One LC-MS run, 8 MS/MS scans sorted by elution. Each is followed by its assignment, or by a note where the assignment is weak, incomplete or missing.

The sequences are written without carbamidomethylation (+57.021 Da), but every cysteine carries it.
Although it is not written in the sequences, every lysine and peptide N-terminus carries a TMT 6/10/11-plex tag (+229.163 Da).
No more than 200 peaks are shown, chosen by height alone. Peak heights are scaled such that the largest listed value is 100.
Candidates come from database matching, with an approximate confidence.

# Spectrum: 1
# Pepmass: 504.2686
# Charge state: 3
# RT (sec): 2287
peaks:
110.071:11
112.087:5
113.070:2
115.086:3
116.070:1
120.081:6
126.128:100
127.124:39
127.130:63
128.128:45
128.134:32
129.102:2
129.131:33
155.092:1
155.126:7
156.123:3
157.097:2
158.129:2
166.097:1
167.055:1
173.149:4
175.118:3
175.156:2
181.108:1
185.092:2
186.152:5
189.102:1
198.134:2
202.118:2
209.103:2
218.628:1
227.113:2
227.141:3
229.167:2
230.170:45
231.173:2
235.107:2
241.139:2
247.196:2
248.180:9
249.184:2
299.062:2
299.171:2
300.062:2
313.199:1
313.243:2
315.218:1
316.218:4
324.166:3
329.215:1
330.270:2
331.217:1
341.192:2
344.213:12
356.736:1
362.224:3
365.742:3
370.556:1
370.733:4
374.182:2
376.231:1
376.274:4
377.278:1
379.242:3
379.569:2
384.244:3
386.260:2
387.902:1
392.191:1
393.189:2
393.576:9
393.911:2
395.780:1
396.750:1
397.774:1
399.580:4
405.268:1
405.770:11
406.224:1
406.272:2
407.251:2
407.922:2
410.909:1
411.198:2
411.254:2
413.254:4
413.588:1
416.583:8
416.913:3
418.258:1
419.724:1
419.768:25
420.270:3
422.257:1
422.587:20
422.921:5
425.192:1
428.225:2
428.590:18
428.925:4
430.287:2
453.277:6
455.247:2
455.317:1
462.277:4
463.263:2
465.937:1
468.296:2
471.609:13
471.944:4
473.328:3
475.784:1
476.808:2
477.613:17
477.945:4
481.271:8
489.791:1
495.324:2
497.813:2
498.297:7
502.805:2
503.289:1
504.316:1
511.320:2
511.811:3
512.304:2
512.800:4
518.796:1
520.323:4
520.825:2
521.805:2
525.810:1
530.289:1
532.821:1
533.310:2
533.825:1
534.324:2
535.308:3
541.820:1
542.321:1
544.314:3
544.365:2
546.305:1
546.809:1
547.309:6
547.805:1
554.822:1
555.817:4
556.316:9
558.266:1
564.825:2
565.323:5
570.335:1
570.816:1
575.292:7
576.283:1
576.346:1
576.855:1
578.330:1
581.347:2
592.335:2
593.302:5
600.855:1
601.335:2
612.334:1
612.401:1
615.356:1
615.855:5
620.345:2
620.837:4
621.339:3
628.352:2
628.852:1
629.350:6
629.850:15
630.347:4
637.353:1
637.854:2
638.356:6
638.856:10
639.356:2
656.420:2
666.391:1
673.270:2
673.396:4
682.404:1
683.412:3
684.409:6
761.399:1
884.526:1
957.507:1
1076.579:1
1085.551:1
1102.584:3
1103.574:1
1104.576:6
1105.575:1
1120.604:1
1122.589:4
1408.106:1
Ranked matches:
1) NHKPSRS(+79.97)F (confidence 0.65)
2) NHKPS(+79.97)RSF (confidence 0.25)
Ions assigned for the first candidate: imm H (110.071); imm R-NH3 (112.087); imm F (120.081); reporter (126.128); reporter (127.124); reporter (127.130); reporter (128.128); reporter (128.134); reporter (129.131); intact tag (230.170); intact tag iso1 (231.173); y2-H3PO4 (235.107); b2++ (241.139); a1 (316.218); int PSR (341.192); b1 (344.213); b3-NH3++ (411.254); b3++ (419.768); b3++ iso1 (420.270); a2 (453.277); b2-H2O (463.263); b4++ (468.296); parent-H3PO4+++ (471.609); parent-H3PO4+++ iso1 (471.944); b2 (481.271); b5++ (511.811); y7-H3PO4++ (535.308); y5-H3PO4 (575.292); b6-NH3++ (581.347); y5 (673.270)

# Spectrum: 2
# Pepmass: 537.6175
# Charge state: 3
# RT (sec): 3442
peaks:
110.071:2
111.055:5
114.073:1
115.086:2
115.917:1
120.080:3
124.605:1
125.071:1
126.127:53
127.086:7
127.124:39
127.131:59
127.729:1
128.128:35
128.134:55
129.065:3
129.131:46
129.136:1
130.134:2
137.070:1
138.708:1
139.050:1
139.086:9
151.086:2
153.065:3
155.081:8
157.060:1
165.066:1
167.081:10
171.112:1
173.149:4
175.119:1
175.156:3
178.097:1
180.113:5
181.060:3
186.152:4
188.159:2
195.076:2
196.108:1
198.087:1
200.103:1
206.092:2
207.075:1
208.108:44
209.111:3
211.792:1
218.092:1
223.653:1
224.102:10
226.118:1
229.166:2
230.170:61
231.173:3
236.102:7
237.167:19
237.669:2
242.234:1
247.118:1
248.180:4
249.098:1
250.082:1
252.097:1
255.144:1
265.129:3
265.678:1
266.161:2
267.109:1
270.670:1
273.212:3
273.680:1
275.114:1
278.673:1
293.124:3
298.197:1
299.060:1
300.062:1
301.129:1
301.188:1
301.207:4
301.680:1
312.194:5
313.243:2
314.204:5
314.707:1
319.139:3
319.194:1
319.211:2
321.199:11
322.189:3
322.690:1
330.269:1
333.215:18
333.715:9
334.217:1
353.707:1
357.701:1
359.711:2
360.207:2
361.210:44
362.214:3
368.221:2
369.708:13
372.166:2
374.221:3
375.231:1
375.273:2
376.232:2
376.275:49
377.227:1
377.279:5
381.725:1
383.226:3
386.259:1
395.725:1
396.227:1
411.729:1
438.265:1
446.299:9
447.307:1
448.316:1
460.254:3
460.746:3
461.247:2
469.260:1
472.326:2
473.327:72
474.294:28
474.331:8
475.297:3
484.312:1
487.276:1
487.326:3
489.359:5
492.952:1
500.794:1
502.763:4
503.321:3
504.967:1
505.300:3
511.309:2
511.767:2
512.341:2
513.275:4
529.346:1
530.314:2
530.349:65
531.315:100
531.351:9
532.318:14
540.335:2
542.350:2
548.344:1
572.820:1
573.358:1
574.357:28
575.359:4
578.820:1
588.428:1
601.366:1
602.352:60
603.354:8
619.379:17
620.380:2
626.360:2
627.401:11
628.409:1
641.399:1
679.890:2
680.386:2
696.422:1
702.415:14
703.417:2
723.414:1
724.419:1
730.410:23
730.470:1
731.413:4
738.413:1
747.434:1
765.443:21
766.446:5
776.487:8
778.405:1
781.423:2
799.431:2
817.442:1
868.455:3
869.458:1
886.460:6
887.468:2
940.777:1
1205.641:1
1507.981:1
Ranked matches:
1) MIGAQSS(+79.97)PGPK (confidence 0.60)
2) MIGAQS(+79.97)SPGPK (confidence 0.35)
Ions assigned for the first candidate: reporter (126.127); int PG-CO (127.086); reporter (127.124); reporter (127.131); reporter (128.128); reporter (128.134); int GA (129.065); reporter (129.131); reporter (129.136); reporter (130.134); int PG (155.081); int IG (171.112); int AQ (200.103); intact tag (230.170); intact tag iso1 (231.173); y2++ (237.167); y2++ iso1 (237.669); y3++ (265.678); y4++ (314.204); y4++ iso1 (314.707); a1 (333.215); a1 iso1 (334.217); b1 (361.210); b1 iso1 (362.214); y1 (376.275); y1 iso1 (377.279); a2 (446.299); y2 (473.327); b2 (474.294); y2 iso1 (474.331); b2 iso1 (475.297); a3 (503.321); y3-H2O (512.341); y3 (530.349); b3 (531.315); y3 iso1 (531.351); b3 iso1 (532.318); a4 (574.357); a4 iso1 (575.359); b4 (602.352); b4 iso1 (603.354); y4 (627.401); y4 iso1 (628.409); y5-H3PO4 (696.422); a5 (702.415); a5 iso1 (703.417); b5 (730.410); b5 iso1 (731.413); b6-H2O (799.431); b6 (817.442); b7-H3PO4 (886.460); b7-H3PO4 iso1 (887.468)

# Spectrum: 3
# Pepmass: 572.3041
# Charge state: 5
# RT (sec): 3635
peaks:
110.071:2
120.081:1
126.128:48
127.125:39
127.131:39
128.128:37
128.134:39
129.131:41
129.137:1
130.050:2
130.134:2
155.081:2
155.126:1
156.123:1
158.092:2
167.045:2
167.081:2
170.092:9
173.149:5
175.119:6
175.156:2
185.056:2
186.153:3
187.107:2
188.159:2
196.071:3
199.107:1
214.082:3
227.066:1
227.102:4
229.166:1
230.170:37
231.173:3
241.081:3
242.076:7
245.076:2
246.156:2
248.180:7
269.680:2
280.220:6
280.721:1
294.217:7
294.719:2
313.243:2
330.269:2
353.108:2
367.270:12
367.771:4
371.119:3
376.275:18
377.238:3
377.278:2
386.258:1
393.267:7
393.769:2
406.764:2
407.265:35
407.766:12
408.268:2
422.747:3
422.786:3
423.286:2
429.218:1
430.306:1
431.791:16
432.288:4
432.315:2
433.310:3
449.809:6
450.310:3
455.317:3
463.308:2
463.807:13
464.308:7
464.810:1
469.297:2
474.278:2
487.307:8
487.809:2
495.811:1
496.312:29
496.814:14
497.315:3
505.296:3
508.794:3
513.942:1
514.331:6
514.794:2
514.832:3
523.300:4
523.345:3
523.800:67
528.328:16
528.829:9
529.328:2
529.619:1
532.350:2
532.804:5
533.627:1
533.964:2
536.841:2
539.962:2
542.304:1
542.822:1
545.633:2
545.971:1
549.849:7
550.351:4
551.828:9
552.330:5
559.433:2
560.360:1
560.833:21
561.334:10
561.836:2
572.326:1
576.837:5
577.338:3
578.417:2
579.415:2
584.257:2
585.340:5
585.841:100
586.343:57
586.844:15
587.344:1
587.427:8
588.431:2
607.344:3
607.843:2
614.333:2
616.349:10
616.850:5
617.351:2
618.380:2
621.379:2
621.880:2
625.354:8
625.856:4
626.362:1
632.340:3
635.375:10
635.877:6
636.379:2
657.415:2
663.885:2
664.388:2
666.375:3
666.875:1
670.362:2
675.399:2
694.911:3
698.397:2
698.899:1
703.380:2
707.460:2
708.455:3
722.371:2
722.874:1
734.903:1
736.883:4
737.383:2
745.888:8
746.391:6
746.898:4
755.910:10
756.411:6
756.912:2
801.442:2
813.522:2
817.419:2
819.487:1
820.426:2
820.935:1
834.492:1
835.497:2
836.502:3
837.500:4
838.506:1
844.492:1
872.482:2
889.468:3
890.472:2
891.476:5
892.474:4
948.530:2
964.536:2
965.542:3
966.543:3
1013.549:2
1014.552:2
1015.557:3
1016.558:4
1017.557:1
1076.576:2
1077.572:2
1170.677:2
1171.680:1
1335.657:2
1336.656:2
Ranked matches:
1) KPEIEDVGS(+79.97)DEEEEKK (confidence 0.99)
Ions assigned: reporter (126.128); reporter (127.125); reporter (127.131); reporter (128.128); reporter (128.134); reporter (129.131); reporter (129.137); reporter (130.134); int PE-CO (199.107); int ED-H2O (227.066); int PE (227.102); intact tag (230.170); intact tag iso1 (231.173); int ED (245.076); b1++ (294.217); b1++ iso1 (294.719); y2++ (367.270); y2++ iso1 (367.771); y1 (376.275); y1 iso1 (377.278); b3++ (407.265); b3++ iso1 (407.766); b3++ iso2 (408.268); y3-H2O++ (422.786); y3-H2O++ iso1 (423.286); y3++ (431.791); b4++ (463.807); b4++ iso1 (464.308); b4++ iso2 (464.810); y4-H2O++ (487.307); y4-H2O++ iso1 (487.809); y4++ (496.312); y4++ iso1 (496.814); y4++ iso2 (497.315); b5++ (528.328); b5++ iso1 (528.829); b5++ iso2 (529.328); y5-H2O++ (551.828); y5-H2O++ iso1 (552.330); a1 (559.433); y5++ (560.833); y5++ iso1 (561.334); y5++ iso2 (561.836); b6-H2O++ (576.837); b6-H2O++ iso1 (577.338); int PEIED (584.257); b6++ (585.841); b6++ iso1 (586.343); b6++ iso2 (586.844); b6++ iso3 (587.344); b1 (587.427); b1 iso1 (588.431); y6-H2O++ (616.349); y6-H2O++ iso1 (616.850); y6-H2O++ iso2 (617.351); y6++ (625.354); y6++ iso1 (625.856); y6++ iso2 (626.362); b7++ (635.375); b7++ iso1 (635.877); b7++ iso2 (636.379); b8++ (663.885); b8++ iso1 (664.388); b9-H3PO4++ (698.397); b9-H3PO4++ iso1 (698.899); y9-H3PO4++ (745.888); y9-H3PO4++ iso1 (746.391); y9-H3PO4++ iso2 (746.898); b10-H3PO4++ (755.910); b10-H3PO4++ iso1 (756.411); b10-H3PO4++ iso2 (756.912); b3 (813.522); b11-H3PO4++ (820.426); b11-H3PO4++ iso1 (820.935); b6 (1170.677); b6 iso1 (1171.680)

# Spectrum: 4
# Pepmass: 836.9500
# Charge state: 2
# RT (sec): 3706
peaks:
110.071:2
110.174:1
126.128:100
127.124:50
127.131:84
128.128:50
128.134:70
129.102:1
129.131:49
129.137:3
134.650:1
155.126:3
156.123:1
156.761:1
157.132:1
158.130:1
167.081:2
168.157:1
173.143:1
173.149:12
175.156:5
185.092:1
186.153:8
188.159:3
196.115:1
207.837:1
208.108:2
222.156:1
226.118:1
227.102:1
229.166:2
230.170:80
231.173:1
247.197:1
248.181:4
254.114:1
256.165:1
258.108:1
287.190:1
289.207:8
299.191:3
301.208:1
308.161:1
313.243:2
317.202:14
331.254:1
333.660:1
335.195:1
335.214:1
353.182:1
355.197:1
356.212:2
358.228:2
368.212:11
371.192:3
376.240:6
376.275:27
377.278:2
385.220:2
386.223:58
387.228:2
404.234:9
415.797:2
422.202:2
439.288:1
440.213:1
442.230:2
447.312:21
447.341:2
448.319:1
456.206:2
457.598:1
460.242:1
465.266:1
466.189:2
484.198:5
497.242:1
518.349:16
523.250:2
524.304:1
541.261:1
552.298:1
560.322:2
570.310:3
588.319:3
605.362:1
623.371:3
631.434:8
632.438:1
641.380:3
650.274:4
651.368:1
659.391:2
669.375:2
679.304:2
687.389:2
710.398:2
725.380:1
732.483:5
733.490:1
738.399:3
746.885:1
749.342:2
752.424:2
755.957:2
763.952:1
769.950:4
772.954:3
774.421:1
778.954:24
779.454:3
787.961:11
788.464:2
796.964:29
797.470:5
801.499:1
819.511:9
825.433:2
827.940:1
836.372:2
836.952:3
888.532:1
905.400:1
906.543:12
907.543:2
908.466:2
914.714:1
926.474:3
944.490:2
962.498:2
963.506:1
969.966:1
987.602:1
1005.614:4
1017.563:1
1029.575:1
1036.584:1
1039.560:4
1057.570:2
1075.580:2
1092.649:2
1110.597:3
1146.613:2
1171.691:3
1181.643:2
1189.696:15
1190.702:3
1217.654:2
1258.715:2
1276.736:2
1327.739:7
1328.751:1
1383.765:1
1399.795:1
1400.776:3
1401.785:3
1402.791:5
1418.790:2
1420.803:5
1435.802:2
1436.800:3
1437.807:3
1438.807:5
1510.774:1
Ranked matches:
1) SS(+79.97)PSVSSTLAAK (confidence 0.98)
Ions assigned: reporter (126.128); reporter (127.124); reporter (127.131); reporter (128.128); reporter (128.134); reporter (129.131); reporter (129.137); int PS-H2O (167.081); int PS (185.092); intact tag (230.170); intact tag iso1 (231.173); int LAA (256.165); a1 (289.207); b1 (317.202); int PSVS (371.192); y1 (376.275); y1 iso1 (377.278); b2-H3PO4 (386.223); b2-H3PO4 iso1 (387.228); y2 (447.312); y2 iso1 (448.319); a2 (456.206); b2-H2O (466.189); b2 (484.198); y3 (518.349); b4-H3PO4 (570.310); y4 (631.434); y4 iso1 (632.438); b4-H2O (650.274); b5-H3PO4 (669.375); y5 (732.483); y5 iso1 (733.490); b5-H2O (749.342); parent-H3PO4++ (787.961); parent-H3PO4++ iso1 (788.464); y6-H2O (801.499); y6 (819.511); parent-H2O++ (827.940); parent++ (836.952); y7-H2O (888.532); y7 (906.543); y7 iso1 (907.543); b8-H3PO4 (944.490); y8-H2O (987.602); y8 (1005.614); b9-H3PO4 (1057.570); y9 (1092.649); y10-H2O (1171.691); y10 (1189.696); y10 iso1 (1190.702); y11-H3PO4 (1258.715)

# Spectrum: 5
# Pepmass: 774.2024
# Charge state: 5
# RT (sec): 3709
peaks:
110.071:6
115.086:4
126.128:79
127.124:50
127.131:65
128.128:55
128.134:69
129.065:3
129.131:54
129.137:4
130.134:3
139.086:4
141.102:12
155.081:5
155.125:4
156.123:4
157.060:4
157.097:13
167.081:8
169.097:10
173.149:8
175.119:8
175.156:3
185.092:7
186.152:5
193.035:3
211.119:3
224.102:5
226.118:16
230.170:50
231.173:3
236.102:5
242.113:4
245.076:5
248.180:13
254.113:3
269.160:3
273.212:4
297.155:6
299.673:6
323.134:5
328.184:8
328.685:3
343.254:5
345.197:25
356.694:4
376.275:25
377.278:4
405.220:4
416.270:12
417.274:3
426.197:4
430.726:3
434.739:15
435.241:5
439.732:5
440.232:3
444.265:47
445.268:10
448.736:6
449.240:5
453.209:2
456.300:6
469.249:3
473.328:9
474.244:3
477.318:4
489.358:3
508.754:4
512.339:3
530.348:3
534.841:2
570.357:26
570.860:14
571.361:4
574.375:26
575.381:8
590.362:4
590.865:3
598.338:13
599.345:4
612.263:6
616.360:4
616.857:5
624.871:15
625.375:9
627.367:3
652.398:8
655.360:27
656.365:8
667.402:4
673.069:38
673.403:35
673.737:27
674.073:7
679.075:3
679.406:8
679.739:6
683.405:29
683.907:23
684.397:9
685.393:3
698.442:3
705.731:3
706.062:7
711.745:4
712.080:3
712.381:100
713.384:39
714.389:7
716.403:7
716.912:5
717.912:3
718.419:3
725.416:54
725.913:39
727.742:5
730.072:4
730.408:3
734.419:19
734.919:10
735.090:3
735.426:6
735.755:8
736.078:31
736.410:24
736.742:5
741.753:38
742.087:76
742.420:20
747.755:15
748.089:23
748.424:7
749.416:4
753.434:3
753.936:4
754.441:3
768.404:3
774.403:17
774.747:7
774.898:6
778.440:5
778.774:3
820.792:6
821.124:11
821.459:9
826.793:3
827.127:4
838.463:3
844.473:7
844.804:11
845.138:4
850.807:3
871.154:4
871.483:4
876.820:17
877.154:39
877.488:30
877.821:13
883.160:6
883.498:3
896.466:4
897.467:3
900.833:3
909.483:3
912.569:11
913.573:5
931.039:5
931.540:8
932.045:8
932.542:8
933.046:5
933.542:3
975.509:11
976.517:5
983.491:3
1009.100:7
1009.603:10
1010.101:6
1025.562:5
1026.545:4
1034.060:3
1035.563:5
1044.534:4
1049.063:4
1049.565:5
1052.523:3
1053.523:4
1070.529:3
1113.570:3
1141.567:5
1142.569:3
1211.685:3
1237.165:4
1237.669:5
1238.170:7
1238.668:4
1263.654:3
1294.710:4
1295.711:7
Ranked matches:
1) DVPGGGPSSSAPAGAEADGPKAS(+79.97)PEARPQIPTK (confidence 0.85)
Ions assigned: reporter (126.128); reporter (127.124); reporter (127.131); reporter (128.128); reporter (128.134); reporter (129.131); reporter (129.137); reporter (130.134); int GPS-H2O (224.102); int PAG (226.118); intact tag (230.170); intact tag iso1 (231.173); int GPS (242.113); int APAG (297.155); b1 (345.197); y1 (376.275); y1 iso1 (377.278); a2 (416.270); a2 iso1 (417.274); int PAGAE (426.197); b2 (444.265); b2 iso1 (445.268); int PGGGPS (453.209); y2 (477.318); int GPK (512.339); y7++ (534.841); y8++ (570.357); y8++ iso1 (570.860); y8++ iso2 (571.361); y3 (574.375); y3 iso1 (575.381); b4 (598.338); b4 iso1 (599.345); a5 (627.367); b5 (655.360); b5 iso1 (656.365); y10++ (683.405); y10++ iso1 (683.907); y15+++ (705.731); y15+++ iso1 (706.062); b6 (712.381); b6 iso1 (713.384); b6 iso2 (714.389); y12-H3PO4++ (753.434); y12-H3PO4++ iso1 (753.936); y12-H3PO4++ iso2 (754.441); b8 (896.466); b8 iso1 (897.467); y22+++ (909.483); y6 (912.569); y6 iso1 (913.573); b9 (983.491); y15-H3PO4++ (1009.100); y15-H3PO4++ iso1 (1009.603); y15-H3PO4++ iso2 (1010.101); b10 (1070.529); a11 (1113.570); b11 (1141.567); b11 iso1 (1142.569)

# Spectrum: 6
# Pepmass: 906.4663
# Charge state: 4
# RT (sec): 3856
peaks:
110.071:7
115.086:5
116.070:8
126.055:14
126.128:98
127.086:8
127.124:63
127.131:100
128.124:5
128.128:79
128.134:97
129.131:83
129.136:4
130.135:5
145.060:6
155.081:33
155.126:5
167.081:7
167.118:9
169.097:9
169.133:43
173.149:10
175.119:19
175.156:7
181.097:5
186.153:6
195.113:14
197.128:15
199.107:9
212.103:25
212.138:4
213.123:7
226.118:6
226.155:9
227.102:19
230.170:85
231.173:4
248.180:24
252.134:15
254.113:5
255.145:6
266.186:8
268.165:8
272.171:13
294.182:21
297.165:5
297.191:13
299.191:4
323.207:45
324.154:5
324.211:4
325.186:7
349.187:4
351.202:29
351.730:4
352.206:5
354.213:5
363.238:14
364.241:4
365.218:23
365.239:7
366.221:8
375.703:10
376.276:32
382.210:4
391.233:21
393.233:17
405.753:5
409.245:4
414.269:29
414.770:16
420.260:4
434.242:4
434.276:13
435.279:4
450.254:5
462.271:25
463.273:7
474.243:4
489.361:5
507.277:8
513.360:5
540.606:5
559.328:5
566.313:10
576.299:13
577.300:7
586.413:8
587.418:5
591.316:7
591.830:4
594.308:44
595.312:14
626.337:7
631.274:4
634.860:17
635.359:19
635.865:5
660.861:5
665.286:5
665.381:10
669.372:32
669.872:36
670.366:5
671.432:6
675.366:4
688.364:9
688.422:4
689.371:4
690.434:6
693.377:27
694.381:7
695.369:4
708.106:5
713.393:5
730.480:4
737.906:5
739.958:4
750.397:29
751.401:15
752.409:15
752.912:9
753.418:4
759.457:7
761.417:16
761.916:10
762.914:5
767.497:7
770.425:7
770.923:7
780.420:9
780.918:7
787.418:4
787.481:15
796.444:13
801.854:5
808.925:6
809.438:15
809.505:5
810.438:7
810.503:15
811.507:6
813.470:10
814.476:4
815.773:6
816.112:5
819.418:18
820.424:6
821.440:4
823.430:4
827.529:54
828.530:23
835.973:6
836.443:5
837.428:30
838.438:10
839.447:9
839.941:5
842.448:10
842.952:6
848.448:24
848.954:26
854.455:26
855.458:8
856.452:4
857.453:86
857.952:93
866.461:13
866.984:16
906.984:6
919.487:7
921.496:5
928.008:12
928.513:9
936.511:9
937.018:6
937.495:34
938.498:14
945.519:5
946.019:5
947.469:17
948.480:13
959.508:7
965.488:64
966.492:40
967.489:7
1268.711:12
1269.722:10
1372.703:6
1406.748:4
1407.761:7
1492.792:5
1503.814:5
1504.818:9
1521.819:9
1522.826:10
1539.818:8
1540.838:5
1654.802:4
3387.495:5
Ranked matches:
1) YGGSVGSQPPPVAPEPGPVPSS(+79.97)PSQEPPTKR with an M+1 precursor (confidence 0.85)
Ions assigned: reporter (126.128); reporter (127.124); reporter (127.131); reporter (128.124); reporter (128.128); reporter (128.134); reporter (129.131); reporter (129.136); reporter (130.135); y1 (175.119); intact tag (230.170); intact tag iso1 (231.173); int PGP (252.134); int PVA (268.165); int PPV (294.182); int PEP (324.154); int PGPV (351.202); int PGPV iso1 (352.206); int PPVA (365.218); a1 (365.239); int PPVA iso1 (366.221); int PPPV (391.233); b1 (393.233); y5-NH3++ (405.753); y5++ (414.269); y5++ iso1 (414.770); b2 (450.254); int PPPVA (462.271); int PPPVA iso1 (463.273); b3 (507.277); y12+++ (540.606); int PPPVAP (559.328); a4 (566.313); b4-H2O (576.299); int PEPGPV (577.300); int PPVAPE (591.316); b4 (594.308); b4 iso1 (595.312); y9++ (634.860); y9++ iso1 (635.359); y9++ iso2 (635.865); a5 (665.381); y10-H3PO4++ (669.372); y10-H3PO4++ iso1 (669.872); b5-H2O (675.366); b5 (693.377); b5 iso1 (694.381); y4 (730.480); b6 (750.397); b6 iso1 (751.401); y12-H3PO4++ (761.417); y12-H3PO4++ iso1 (761.916); a7 (809.438); a7 iso1 (810.438); y5-NH3 (810.503); y5-NH3 iso1 (811.507); b7-H2O (819.418); b7-H2O iso1 (820.424); y5 (827.529); y5 iso1 (828.530); b7 (837.428); b7 iso1 (838.438); b7 iso2 (839.447); y16-H3PO4++ (936.511); y16-H3PO4++ iso1 (937.018); a8 (937.495); a8 iso1 (938.498); b8-H2O (947.469); b8-H2O iso1 (948.480); b8 (965.488); b8 iso1 (966.492); b8 iso2 (967.489); y9 (1268.711); y9 iso1 (1269.722); y12-H3PO4 (1521.819); y12-H3PO4 iso1 (1522.826)

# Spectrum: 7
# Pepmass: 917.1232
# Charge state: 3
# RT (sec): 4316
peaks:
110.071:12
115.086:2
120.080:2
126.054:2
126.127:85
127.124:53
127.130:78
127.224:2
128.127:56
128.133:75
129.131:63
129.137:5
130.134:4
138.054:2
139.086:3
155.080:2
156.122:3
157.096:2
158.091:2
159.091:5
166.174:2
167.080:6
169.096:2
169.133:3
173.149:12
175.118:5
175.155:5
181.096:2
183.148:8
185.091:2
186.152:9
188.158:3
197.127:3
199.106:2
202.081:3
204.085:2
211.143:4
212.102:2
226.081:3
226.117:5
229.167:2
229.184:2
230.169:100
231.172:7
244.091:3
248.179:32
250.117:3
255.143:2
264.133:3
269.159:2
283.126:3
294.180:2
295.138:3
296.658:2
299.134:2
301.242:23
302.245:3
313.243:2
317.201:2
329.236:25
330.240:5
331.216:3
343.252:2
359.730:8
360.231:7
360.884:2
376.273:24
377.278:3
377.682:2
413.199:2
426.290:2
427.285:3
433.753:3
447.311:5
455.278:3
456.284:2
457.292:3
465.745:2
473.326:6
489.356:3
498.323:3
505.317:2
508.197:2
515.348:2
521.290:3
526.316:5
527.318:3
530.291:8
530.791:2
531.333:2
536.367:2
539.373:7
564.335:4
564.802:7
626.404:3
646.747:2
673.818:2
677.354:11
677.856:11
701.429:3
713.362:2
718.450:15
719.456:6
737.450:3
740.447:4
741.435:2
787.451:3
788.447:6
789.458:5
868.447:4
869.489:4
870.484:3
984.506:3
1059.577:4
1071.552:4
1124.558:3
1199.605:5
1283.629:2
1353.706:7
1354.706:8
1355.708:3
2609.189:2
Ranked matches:
1) VPLSNENSQVPQS(+79.97)PEDWRK with an M+1 precursor (confidence 0.90)
Ions assigned: reporter (126.127); reporter (127.124); reporter (127.130); reporter (128.127); reporter (128.133); reporter (129.131); reporter (129.137); reporter (130.134); imm W (159.091); intact tag (230.169); intact tag iso1 (231.172); a1 (301.242); a1 iso1 (302.245); b1 (329.236); b1 iso1 (330.240); y3++ (359.730); y3++ iso1 (360.231); y1 (376.273); y1 iso1 (377.278); b2 (426.290); y2-NH3 (515.348); y6-H2O++ (521.290); y6++ (530.291); y6++ iso1 (530.791); b3 (539.373); y7-H3PO4++ (564.802); b4 (626.404); y9-H3PO4++ (677.354); y9-H3PO4++ iso1 (677.856); y3-NH3 (701.429); y3 (718.450); y3 iso1 (719.456); b5 (740.447); b6 (869.489); y6 (1059.577); y9-H3PO4 (1353.706); y9-H3PO4 iso1 (1354.706); y9-H3PO4 iso2 (1355.708)

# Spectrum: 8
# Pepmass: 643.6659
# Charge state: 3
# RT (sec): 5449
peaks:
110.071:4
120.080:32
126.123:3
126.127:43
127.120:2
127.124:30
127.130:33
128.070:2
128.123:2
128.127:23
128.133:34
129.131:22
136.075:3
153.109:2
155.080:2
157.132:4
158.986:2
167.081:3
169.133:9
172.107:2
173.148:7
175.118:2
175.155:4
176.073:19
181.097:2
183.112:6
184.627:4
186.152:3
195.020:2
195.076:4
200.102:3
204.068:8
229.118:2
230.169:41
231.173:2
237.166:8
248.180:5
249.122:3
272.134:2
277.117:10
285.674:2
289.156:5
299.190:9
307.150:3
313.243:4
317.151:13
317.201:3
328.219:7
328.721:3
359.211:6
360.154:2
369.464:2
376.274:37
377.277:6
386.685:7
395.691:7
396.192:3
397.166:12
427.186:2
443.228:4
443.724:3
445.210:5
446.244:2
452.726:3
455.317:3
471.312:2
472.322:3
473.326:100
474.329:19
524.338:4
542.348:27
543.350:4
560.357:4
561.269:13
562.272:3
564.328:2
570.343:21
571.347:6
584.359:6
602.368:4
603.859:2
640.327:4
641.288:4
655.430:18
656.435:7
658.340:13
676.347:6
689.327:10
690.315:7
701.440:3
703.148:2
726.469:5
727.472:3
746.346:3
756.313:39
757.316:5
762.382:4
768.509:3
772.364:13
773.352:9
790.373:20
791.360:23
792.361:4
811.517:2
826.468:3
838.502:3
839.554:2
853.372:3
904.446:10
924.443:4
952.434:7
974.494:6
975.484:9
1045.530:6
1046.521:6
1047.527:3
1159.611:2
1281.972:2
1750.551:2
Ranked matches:
1) S(+79.97)PFDPVFEVEPK (confidence 0.99)
Ions assigned: imm F (120.080); reporter (126.123); reporter (126.127); reporter (127.120); reporter (127.124); reporter (127.130); reporter (128.123); reporter (128.127); reporter (128.133); reporter (129.131); intact tag (230.169); intact tag iso1 (231.173); y2++ (237.166); int PFD (360.154); y1 (376.274); y1 iso1 (377.277); b1 (397.166); y2-H2O (455.317); y2 (473.326); y2 iso1 (474.329); y3-H2O (584.359); y3 (602.368); b3 (641.288); b4-H3PO4 (658.340); y4 (701.440); b4 (756.313); b4 iso1 (757.316); b5 (853.372); a6 (924.443); b6 (952.434)

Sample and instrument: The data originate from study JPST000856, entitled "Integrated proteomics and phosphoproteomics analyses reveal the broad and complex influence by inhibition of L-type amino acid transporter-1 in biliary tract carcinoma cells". Origin (species): Homo sapiens. Recorded for this sample: strain: HuCCT1; material: biliary tract cancer cells; extract: IMAC phosphopeptide enrichment. The peptides come from proteins digested with trypsin. What were the spectra measured on? Q Exactive.